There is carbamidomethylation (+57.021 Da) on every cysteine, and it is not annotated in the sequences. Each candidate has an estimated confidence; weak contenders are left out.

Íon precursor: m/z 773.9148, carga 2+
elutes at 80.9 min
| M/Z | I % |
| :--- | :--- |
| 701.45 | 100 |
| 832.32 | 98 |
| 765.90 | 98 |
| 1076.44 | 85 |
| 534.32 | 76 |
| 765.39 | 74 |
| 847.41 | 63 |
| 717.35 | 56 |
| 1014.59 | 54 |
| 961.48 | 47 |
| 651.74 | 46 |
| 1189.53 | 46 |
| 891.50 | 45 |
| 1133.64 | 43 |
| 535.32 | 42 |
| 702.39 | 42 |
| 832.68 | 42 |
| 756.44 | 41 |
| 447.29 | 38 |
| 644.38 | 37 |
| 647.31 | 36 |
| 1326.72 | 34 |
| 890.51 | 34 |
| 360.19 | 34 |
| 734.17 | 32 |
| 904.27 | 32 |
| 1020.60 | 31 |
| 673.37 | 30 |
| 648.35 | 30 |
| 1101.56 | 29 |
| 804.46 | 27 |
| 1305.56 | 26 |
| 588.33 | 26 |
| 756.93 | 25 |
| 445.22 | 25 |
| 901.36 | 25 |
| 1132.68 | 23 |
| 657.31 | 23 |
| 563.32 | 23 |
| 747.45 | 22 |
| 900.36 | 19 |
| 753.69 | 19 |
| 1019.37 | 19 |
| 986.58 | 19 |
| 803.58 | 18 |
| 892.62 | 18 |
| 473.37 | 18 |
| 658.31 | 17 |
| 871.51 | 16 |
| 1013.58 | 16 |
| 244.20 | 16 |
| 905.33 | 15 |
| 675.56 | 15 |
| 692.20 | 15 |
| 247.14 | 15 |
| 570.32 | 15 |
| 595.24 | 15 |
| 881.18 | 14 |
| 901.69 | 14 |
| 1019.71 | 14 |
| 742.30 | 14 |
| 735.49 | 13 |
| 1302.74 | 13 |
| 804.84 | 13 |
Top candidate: VDSILESGVISAQTK - probable, 90%
Elemental formula: C66H115N17O25
Calculated monoisotopic mass: 1545.8250 Da
Error: -6.4 ppm
Share of listed intensity explained: 14%
Neutral mass: 1545.815 Da
Order taken from the database: V1-I4, G8-V9, A12-K15
Peaks accounted for: 534.32 y5, 447.29 y4, 647.31 y6, 890.51 y9, 1132.68 y11, 657.31 b6, 900.36 b9, 1019.37 y10, 803.58 y8, 1013.58 b10

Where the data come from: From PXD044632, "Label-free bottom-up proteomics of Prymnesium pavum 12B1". This sample is of Prymnesium parvum origin. The sample: strain: 12B1; material: lyophilized cell pellet; extract: tryptic peptides (urea/SDS lysate). Proteolysis: trypsin. MS instrument: Orbitrap Fusion | fragmentation: CID. Fragments were measured at unit resolution, so match them within 0.5 m/z.